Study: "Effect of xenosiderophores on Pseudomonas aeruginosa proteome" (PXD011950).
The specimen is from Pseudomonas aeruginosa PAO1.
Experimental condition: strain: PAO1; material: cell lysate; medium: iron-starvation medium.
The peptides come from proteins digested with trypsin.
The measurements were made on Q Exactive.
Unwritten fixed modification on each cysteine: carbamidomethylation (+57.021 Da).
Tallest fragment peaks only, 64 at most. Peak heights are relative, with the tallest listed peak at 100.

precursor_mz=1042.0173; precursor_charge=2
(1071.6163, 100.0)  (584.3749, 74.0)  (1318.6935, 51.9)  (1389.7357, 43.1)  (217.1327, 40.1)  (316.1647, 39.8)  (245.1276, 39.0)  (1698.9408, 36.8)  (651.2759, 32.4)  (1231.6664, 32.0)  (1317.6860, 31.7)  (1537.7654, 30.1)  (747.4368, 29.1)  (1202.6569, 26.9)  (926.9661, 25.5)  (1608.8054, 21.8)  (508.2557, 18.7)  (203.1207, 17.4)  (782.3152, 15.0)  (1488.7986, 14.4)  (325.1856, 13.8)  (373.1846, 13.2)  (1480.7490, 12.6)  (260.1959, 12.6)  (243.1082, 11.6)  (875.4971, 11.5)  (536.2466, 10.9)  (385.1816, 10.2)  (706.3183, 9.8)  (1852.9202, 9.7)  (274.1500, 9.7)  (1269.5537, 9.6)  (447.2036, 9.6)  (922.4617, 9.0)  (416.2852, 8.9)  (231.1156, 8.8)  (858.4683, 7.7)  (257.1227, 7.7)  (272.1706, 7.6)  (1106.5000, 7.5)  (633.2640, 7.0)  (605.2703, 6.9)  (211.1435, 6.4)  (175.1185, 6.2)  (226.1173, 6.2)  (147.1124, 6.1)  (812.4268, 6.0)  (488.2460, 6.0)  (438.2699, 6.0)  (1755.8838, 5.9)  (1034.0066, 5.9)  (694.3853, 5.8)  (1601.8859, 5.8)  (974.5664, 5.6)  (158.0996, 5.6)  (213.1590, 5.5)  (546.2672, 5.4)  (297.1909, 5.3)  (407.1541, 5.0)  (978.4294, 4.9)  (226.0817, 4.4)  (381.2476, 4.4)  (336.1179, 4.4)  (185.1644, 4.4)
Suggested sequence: MVPFAGYDMPVQYPAGVLK 90%
Modifications: none; Precursor mass error: -5.7 ppm; Explained intensity: 64%; Backbone bonds with an ion: 15 of 18; Taxon: Pseudomonas aeruginosa
Identified fragments:
y1+: 147.1124
y2+: 260.1959
y4+: 416.2852
y6+: 584.3749
y7+: 747.4368
y8+: 875.4971
y9+: 974.5664
y10+: 1071.6163
y11+: 1202.6569
y12+: 1317.6860
y13+: 1480.7490
y14+: 1537.7654
y15+: 1608.8054
y16+: 1755.8838
y17+: 1852.9202
y17++: 926.9661
b2+: 231.1156
b5+: 546.2672
y8-NH3+: 858.4683
a2+: 203.1207
internal VL-CO: 185.1644
internal VL: 213.1590
internal PF-CO: 217.1327
internal PAG: 226.1173
internal PF: 245.1276
internal PFA: 316.1647
internal PVQ: 325.1856
internal GYD: 336.1179
internal PFAG: 373.1846
internal AGYD: 407.1541
internal PAGVL: 438.2699
internal PVQY: 488.2460
internal PFAGY: 536.2466
internal PFAGYD: 651.2759
Likely interfering peptide: AANQPLVASPLVFASEAEIR (2+, m/z 1042.06): y1+ 175.1185, b3+ 257.1227, b4+ 385.1816, b7+ 694.3853, y8+ 922.4617, y11+ 1231.6664, y12+ 1318.6935, y13+ 1389.7357, y14+ 1488.7986, y15+ 1601.8859, y16+ 1698.9408